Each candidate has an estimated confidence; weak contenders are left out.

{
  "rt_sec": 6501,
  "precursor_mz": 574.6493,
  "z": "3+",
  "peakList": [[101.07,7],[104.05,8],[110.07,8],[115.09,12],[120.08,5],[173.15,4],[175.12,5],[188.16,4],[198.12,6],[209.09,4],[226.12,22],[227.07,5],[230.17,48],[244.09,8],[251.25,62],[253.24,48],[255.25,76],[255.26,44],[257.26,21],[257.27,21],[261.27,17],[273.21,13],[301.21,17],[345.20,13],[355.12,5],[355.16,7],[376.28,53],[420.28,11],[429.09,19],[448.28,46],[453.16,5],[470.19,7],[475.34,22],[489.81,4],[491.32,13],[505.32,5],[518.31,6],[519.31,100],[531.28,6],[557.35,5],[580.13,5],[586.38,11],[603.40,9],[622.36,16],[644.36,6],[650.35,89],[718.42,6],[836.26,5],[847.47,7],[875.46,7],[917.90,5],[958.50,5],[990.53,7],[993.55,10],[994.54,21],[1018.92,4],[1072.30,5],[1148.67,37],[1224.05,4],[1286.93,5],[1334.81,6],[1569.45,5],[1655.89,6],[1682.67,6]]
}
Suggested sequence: (+229.16)-AFAMPQEDQVK(+229.16) (confidence 99%)
Chemical formula: C71[13C]8H126N16[15N]2O22S
Bond coverage: 9 of 10
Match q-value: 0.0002
Order taken from the database: P5-Q6
Assigned peaks:
- immonium Q, 101.07
- immonium M, 104.05
- immonium F, 120.08
- whole tag, 230.17
- a1, 273.21
- b1, 301.21
- PQE internal, 355.16
- y1, 376.28
- a2, 420.28
- b2, 448.28
- PQED internal, 470.19
- y2, 475.34
- a3, 491.32
- b3, 519.31
- y3-NH3, 586.38
- y3, 603.40
- a4, 622.36
- b4, 650.35
- y4, 718.42
- y5, 847.47
- b6, 875.46
- y6-NH3, 958.50

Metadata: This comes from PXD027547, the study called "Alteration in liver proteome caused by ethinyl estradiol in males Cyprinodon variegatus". Species sampled: Cyprinodon variegatus. Conditions of this sample: run type: fraction series; material: liver; sex: male; TMT mix: 5 ethinyl estradiol 100 ng/L pools and 5 solvent control (DMSO) pools; time: 7 days exposure. The protein sample was treated with trypsin for digestion. Spectra were acquired on LTQ Orbitrap Elite.